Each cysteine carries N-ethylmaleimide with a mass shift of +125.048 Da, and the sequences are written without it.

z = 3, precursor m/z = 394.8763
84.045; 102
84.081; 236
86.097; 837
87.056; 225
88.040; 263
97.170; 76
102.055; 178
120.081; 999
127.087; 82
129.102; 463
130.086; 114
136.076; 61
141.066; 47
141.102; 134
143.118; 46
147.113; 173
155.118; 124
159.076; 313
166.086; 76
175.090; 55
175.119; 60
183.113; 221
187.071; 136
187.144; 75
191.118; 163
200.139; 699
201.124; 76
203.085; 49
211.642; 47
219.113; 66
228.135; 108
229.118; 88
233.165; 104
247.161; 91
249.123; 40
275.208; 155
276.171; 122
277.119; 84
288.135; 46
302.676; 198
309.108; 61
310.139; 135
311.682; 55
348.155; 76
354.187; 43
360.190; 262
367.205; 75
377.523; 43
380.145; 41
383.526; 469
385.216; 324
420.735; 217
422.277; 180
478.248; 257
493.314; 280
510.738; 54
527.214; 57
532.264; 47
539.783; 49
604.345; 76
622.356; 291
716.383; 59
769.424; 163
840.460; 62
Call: NLDAFEAFKK
Match confidence: 99%
Mods: none
Molecular formula: C55H83N13O16
Monoisotopic mass: 1181.6081 Da
Mass error: -0.8 ppm
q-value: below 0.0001
Taxon: Drosophila melanogaster
Peaks accounted for: 120.081 F immonium, 86.097 L/I immonium, 200.139 a2, 129.102 y1-H2O, 385.216 y6^2, 159.076 int(DA-CO), 622.356 y5, 493.314 y4, 88.040 D immonium, 478.248 y8^2, 84.081 K-NH3 immonium, 87.056 a1, 420.735 y7^2, 302.676 y5-H2O^2, 422.277 y3, 102.055 E immonium, 147.113 y1, 191.118 int(AF-CO), 769.424 y6, 275.208 y2, 187.071 int(DA), 276.171 int(FK), 130.086 y1-NH3, 228.135 b2, 84.045 E-H2O immonium, 247.161 y4^2, 229.118 int(LD), 277.119 int(FE), 201.124 int(LD-CO), 348.155 int(AFE), 604.345 y5-H2O, 219.113 int(AF), 840.460 y7, 311.682 y5^2, 211.642 y3^2, 249.123 int(FE-CO)

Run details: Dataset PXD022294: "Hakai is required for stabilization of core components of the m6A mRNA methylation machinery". In terms of species, the sample is from Drosophila melanogaster. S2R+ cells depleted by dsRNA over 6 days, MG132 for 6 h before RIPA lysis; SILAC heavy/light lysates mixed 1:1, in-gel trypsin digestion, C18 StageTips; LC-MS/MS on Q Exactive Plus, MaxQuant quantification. Sample conditions: strain: S2R+; material: cells; genotype: control knockdown (lacZ dsRNA). The proteins had been digested by trypsin. Mass spectrometer Q Exactive Plus, fragmentation HCD.